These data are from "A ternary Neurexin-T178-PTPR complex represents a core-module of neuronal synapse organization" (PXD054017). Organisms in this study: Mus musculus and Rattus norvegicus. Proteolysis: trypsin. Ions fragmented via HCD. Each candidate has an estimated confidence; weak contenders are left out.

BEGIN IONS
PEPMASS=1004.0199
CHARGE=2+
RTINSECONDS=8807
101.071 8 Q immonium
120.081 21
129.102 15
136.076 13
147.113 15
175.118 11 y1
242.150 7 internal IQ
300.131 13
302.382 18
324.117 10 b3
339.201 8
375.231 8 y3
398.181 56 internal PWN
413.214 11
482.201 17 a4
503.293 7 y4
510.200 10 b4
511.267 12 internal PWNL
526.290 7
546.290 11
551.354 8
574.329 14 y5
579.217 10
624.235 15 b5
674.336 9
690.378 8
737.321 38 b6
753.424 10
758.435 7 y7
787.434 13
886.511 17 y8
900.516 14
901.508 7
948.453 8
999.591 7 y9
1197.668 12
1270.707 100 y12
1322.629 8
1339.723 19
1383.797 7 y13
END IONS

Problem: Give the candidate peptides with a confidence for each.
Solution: (pyro)-QDPWNLPSSIQALAQSIR (0.99)